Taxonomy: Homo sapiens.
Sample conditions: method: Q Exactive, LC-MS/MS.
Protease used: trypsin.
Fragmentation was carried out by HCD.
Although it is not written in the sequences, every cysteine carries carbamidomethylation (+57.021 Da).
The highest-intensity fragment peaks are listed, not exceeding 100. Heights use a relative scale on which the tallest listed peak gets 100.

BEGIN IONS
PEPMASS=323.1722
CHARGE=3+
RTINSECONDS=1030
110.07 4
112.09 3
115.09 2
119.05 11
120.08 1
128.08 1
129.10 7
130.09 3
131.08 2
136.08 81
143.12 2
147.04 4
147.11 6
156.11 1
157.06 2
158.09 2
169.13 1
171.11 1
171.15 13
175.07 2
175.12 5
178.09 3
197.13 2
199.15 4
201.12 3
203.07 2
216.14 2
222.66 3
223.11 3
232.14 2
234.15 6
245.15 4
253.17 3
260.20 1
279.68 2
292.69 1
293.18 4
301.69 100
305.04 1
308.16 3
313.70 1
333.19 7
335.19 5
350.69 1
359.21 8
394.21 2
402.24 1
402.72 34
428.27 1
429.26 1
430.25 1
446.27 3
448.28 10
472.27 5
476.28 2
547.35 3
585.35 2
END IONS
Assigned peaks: 175.12 = y1 +R; 232.14 = y2 +G; 333.19 = y3 +T; 245.15 = y4^2 +R; 301.69 = y5^2 +I; 359.21 = y6^2 +D; 402.72 = y7^2 +S; 158.09 = y1-NH3; 472.27 = y4-NH3; 585.35 = y5-NH3; 292.69 = y5-H2O^2; 293.18 = y5-NH3^2; 350.69 = y6-NH3^2; 394.21 = y7-NH3^2; 223.11 = a2; 175.07 = SD-CO internal; 203.07 = SD internal; 112.09 = Imm-R-NH3; 136.08 = Imm-Y
Match: YSDIRTGR
Reliability: very high
Modified residues: none
Formula: C40H66N14O14
Theoretical neutral mass: 966.4883 Da
Mass error: +6.7 ppm
Organism: Homo sapiens
Neutral mass: 966.495 Da